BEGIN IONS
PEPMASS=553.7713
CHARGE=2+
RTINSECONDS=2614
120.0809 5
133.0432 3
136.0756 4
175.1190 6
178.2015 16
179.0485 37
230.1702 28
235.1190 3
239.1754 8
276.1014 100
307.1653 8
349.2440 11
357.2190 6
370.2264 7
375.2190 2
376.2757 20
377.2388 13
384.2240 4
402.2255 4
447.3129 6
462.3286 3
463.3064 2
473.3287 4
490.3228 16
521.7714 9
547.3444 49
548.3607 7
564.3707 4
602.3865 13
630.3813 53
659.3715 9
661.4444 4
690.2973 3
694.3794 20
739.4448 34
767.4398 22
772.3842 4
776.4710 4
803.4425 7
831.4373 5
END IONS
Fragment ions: 179.0485 y1 | 276.1014 y2 | 377.2388 b1 | 490.3228 b2 | 547.3444 b3 | 694.3794 b4 | 831.4373 b5 | 630.3813 b4-CH4SO | 767.4398 b5-CH4SO | 349.2440 a1 | 462.3286 a2 | 803.4425 a5 | 521.7714 precursor-CH4SO++ | 235.1190 internal HP | 120.0809 immonium F | 133.0432 immonium C(cam) | 230.1702 intact tag
Best match: [+229.1629]-FLGM[+15.9949]HPC[+57.0215]
Reliability: 99%
Close rivals: -
Modified residues: a TMT 6/10/11-plex tag on the N-terminus, oxidation on M4 and carbamidomethylation on C7; Chemical formula: C46[13C]4H76N11[15N]O12S2; Calculated monoisotopic mass: 1105.5252 Da; Precursor mass error: +2.6 ppm; Explained intensity: 69%; Cleavages seen: 6 of 6; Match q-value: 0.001; Species: Mus musculus; Measured neutral mass: 1105.528 Da; Cleavage: one end was not made by the enzyme; Order not shown by the fragments: none

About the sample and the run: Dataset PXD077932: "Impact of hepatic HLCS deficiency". This one is from Mus musculus. Conditions of this sample: run type: fraction series; material: liver; genotype: Hlcs floxed; time: 24 h fasted; tmt mix: eGFP-injected control and iCre-injected Hlcs liver knockout; fraction: 6. The digesting enzyme was trypsin. Mass spectrometer: Orbitrap Fusion Lumos. Fragmentation method: HCD.